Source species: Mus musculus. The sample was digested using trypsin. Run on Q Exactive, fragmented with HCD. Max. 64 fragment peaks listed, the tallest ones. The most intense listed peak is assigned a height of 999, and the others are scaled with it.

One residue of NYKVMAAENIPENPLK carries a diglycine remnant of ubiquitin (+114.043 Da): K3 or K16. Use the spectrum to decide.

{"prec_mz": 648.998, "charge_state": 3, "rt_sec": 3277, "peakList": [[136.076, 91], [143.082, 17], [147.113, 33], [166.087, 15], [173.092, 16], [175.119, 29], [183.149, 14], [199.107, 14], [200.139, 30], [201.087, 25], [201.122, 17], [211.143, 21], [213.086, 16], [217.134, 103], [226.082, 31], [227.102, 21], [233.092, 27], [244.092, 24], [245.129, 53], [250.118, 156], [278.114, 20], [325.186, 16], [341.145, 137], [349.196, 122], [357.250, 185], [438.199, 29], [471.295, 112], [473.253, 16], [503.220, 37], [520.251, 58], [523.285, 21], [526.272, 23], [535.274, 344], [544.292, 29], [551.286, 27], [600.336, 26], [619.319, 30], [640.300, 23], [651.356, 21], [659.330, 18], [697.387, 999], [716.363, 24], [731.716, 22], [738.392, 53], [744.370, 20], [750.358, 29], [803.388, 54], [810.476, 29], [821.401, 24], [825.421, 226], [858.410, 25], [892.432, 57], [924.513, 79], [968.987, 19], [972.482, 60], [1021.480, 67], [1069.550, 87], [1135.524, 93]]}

What is seen for y6++ at 349.196, y3 at 357.250 and y6 at 697.387 fits K3 and does not fit K16. The modification is placed on K3, which gives NYK[GG]VMAAENIPENPLK.

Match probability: 99%
Annotation:
136.076: Y immonium
143.082: internal-AA
147.113: y1
173.092: internal-AE-CO
183.149: internal-IP-CO
199.107: internal-PE-CO
201.087: internal-AE
211.143: internal-IP
226.082: internal-EN-H2O
227.102: internal-PE
244.092: internal-EN
250.118: a2
278.114: b2
325.186: internal-NIP
341.145: internal-PEN
349.196: y6++
357.250: y3
438.199: internal-PENP
471.295: y4
473.253: internal-K[GG]VM
503.220: b3-NH3
520.251: b3
544.292: internal-K[GG]VMA
551.286: internal-PENPL
600.336: y5
619.319: b4
697.387: y6
750.358: b5
803.388: b6-H2O
810.476: y7
821.401: b6
892.432: b7
924.513: y8
1021.480: b8
1135.524: b9